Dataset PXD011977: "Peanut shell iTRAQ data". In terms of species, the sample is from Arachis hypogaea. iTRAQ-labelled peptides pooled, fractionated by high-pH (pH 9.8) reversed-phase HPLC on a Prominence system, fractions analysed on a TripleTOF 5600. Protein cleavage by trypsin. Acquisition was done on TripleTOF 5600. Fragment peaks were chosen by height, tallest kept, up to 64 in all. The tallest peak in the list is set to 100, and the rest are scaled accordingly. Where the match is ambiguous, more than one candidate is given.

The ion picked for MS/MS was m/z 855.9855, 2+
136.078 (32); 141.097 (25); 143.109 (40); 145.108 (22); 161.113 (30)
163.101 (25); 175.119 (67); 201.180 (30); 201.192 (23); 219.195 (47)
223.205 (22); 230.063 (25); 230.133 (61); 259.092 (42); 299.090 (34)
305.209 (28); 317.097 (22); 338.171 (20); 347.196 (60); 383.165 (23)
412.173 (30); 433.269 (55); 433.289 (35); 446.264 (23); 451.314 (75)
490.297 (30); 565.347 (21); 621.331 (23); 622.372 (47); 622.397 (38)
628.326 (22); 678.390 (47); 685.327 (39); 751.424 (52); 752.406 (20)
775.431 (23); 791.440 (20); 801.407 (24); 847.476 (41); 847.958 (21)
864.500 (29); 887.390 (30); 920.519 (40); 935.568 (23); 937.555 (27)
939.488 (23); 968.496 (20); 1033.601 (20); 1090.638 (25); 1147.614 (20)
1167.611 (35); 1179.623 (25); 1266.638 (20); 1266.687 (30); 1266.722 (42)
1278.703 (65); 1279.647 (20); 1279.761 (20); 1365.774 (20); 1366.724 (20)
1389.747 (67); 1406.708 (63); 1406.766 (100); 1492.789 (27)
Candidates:
1. (itraq8)-QGMGLLENLLYR [99%]
Modified residues: an iTRAQ 8-plex tag on the N-terminus | Formula: C69[13C]7H127N20[15N]O21S | Matched intensity: 22% | Precursor neutral mass: 1709.956 Da | Order not fixed by the main ion series: L6-E7, L9-Y11
Peak identities:
| m/z | ion |
|---|---|
| 136.078 | immonium Y |
| 175.119 | y1 |
| 433.269 | b1 |
| 490.297 | b2 |
| 621.331 | b3 |
| 678.390 | y5 |
| 791.440 | b5 |
| 847.476 | parent-NH3^2 |
| 920.519 | y7 |
| 1033.601 | y8 |
| 1090.638 | y9 |
| 1147.614 | b8 |
| 1278.703 | y11 |